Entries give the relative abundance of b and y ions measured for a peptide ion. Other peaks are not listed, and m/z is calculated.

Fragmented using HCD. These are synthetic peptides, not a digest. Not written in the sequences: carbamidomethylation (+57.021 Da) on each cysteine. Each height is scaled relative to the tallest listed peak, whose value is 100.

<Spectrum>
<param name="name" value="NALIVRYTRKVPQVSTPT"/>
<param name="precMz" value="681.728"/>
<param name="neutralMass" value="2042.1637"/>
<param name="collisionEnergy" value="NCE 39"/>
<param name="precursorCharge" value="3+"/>
<mzs>120.066 186.087 217.118 299.171 318.166 412.255 544.322 608.370 657.904 667.425 706.430 770.460 819.994 863.510 914.034 1087.637</mzs>
<intensities>1 16 100 20 5 3 3 9 3 2 2 9 2 4 2 3</intensities>
<ann>"y1" "b2" "y2" "b3" "y3" "b4" "b9++" "b10++" "b11++" "b6" "b12++" "b13++" "b14++" "b15++" "b16++" "b9"</ann>
</Spectrum>

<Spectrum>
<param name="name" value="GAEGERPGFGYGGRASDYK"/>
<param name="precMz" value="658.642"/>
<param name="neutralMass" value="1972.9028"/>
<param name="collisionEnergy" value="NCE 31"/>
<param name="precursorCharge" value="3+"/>
<mzs>129.066 147.113 310.176 600.274 687.826 765.876 830.397 832.874 853.416 858.908 914.406 923.429 958.438</mzs>
<intensities>4 8 37 2 2 2 1 100 2 9 8 11 1</intensities>
<ann>"b2" "y1" "y2" "b6" "y13++" "y14++" "y15++" "b17++" "y8" "y16++" "b18++" "y17++" "b10"</ann>
</Spectrum>

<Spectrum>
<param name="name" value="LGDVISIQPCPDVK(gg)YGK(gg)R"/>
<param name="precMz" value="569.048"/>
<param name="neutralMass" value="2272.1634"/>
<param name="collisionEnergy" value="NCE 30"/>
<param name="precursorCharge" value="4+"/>
<mzs>171.113 175.119 286.140 385.208 417.257 440.243 474.278 483.242 489.778 498.292 547.291 585.324 595.817 637.342 675.833 698.408 724.359 788.388 826.467 879.480 888.446 978.548 1093.575 1190.628 1350.658 1447.711</mzs>
<intensities>3 6 12 17 3 3 13 9 4 8 2 16 53 24 18 3 100 2 1 11 3 7 2 34 2 1</intensities>
<ann>"b2" "y1" "b3" "b4" "y2" "y5++" "y3" "y10+++" "y6++" "b5" "y7++" "b6" "y8++" "y4" "y9++" "b7" "y10++" "y11++" "b8" "y5" "y13++" "y6" "y7" "y8" "y9" "y10"</ann>
</Spectrum>

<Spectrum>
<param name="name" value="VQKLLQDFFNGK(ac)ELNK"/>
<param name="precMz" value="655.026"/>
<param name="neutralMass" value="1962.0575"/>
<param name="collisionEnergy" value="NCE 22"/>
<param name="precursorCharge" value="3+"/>
<mzs>147.113 228.134 261.156 355.732 374.240 413.245 422.730 486.779 496.264 503.282 560.313 569.798 582.397 617.335 627.312 673.388 691.341 710.456 730.409 730.898 747.883 795.420 804.425 825.483 844.452 868.473 908.983 932.502 972.551 991.521 1119.620 1253.616</mzs>
<intensities>29 29 18 6 19 16 19 47 28 14 37 5 14 24 8 8 17 8 64 8 7 7 15 16 100 53 24 21 35 46 17 5</intensities>
<ann>"y1" "b2" "y2" "b6++" "y3" "b7++" "y7++" "b8++" "y8++" "y4" "b9++" "y9++" "b5" "b10++" "y10++" "y5" "y11++" "b6" "y6" "b12++" "y12++" "b13++" "y13++" "b7" "y7" "y14++" "b15++" "y15++" "b8" "y8" "b9" "y10"</ann>
</Spectrum>

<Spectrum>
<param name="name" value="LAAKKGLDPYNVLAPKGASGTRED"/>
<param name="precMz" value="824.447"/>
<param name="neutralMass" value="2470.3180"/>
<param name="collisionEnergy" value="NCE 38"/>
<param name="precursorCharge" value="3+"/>
<mzs>134.045 185.128 256.166 460.725 509.252 512.355 529.306 544.770 569.377 586.327 635.861 664.290 735.327 792.348 797.488 837.926 920.443 1017.496 1044.540 1088.533 1171.647 1201.617 1300.686 1414.729</mzs>
<intensities>14 35 6 13 18 3 7 5 4 17 5 14 10 54 11 8 17 100 5 48 5 39 7 6</intensities>
<ann>"y1" "b2" "b3" "y9++" "y10++" "b5" "b10++" "y11++" "b6" "b11++" "b12++" "y6" "y7" "y8" "b8" "y16++" "y9" "y10" "y20++" "y11" "b11" "y12" "y13" "y14"</ann>
</Spectrum>

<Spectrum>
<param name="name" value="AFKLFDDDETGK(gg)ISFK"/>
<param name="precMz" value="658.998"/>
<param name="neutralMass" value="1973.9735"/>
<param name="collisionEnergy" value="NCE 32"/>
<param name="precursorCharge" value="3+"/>
<mzs>147.113 219.113 294.181 347.208 368.721 381.213 397.232 447.756 460.292 476.724 494.297 607.360 627.304 722.387 736.435 758.352 793.457 837.414 878.941 894.504 952.441 1023.547 1081.484 1138.574 1253.601 1368.628</mzs>
<intensities>33 14 26 10 8 70 7 12 30 3 52 18 5 15 25 4 100 8 13 71 28 13 13 8 6 7</intensities>
<ann>"y1" "b2" "y2" "b3" "y5++" "y3" "y6++" "y7++" "b4" "b8++" "y4" "b5" "y10++" "b6" "y5" "y12++" "y6" "b7" "y14++" "y7" "b8" "y8" "b9" "y9" "y10" "y11"</ann>
</Spectrum>

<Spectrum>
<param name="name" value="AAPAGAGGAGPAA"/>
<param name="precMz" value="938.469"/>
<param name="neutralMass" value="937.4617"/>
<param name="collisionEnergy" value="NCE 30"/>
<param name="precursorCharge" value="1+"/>
<mzs>240.134 258.145 315.166 368.193 439.230 443.225 496.251 500.246 553.273 624.310 628.305 681.331 778.384 796.395</mzs>
<intensities>9 32 27 15 12 9 12 18 33 32 17 21 17 100</intensities>
<ann>"b3" "y3" "y4" "b5" "b6" "y6" "b7" "y7" "b8" "b9" "y9" "b10" "b11" "y11"</ann>
</Spectrum>

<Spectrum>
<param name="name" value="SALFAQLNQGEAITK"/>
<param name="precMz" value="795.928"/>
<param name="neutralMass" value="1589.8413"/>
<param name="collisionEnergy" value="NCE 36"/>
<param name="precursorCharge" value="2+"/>
<mzs>147.113 159.076 248.160 272.160 361.245 419.229 432.282 490.266 561.324 618.346 731.409 746.404 860.447 973.531 1101.590 1172.627 1319.695</mzs>
<intensities>17 52 56 100 19 14 36 10 11 45 2 14 51 39 15 30 10</intensities>
<ann>"y1" "b2" "y2" "b3" "y3" "b4" "y4" "b5" "y5" "y6" "b7" "y7" "y8" "y9" "y10" "y11" "y12"</ann>
</Spectrum>

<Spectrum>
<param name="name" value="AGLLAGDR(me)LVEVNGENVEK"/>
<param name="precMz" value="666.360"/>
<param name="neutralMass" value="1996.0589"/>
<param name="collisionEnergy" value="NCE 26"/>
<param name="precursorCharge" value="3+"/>
<mzs>147.113 242.150 276.155 355.234 375.224 384.722 395.190 426.271 441.264 444.725 489.267 490.798 555.319 604.854 618.309 675.331 700.381 757.894 768.436 786.405 789.374 821.923 878.465 881.520 888.442 935.007 963.518 980.589 1017.485 1109.631 1116.553 1208.700</mzs>
<intensities>2 31 3 10 1 2 1 7 3 2 2 2 8 1 1 9 3 4 3 59 14 100 45 5 7 3 4 4 11 5 2 1</intensities>
<ann>"y1" "b3" "y2" "b4" "y3" "b8++" "y7++" "b5" "b9++" "y8++" "y4" "b10++" "b11++" "b12++" "y5" "y6" "y12++" "y13++" "b8" "y14++" "y7" "y15++" "y16++" "b9" "y8" "y17++" "y18++" "b10" "y9" "b11" "y10" "b12"</ann>
</Spectrum>

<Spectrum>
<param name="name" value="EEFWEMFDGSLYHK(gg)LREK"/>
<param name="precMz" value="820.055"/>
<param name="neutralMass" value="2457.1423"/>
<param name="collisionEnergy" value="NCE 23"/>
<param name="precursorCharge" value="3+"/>
<mzs>147.113 259.092 406.161 592.240 672.873 721.283 730.386 803.920 869.441 933.962 1027.002 1100.536</mzs>
<intensities>5 20 11 6 13 5 16 52 77 100 66 45</intensities>
<ann>"y1" "b2" "b3" "b4" "y10++" "b5" "y11++" "y12++" "y13++" "y14++" "y15++" "y16++"</ann>
</Spectrum>

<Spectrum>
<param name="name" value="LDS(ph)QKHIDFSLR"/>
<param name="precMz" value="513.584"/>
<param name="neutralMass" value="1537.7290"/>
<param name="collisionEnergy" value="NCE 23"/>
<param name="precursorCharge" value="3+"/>
<mzs>175.119 229.118 375.235 375.711 395.168 396.117 444.240 451.710 509.224 522.303 572.317 637.330 655.816 713.330 750.414 789.329 887.473</mzs>
<intensities>11 44 13 40 17 18 23 42 51 69 43 100 66 74 36 9 9</intensities>
<ann>"y1" "b2" "y3" "y6++" "b6++" "b3" "y7++" "b7++" "b8++" "y4" "y9++" "y5" "y10++" "y11++" "y6" "b6" "y7"</ann>
</Spectrum>

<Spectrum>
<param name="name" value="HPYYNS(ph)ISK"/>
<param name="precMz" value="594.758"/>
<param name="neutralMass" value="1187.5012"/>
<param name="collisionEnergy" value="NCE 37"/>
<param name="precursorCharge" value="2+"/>
<mzs>147.113 234.145 235.119 347.229 398.182</mzs>
<intensities>64 66 100 10 9</intensities>
<ann>"y1" "y2" "b2" "y3" "b3"</ann>
</Spectrum>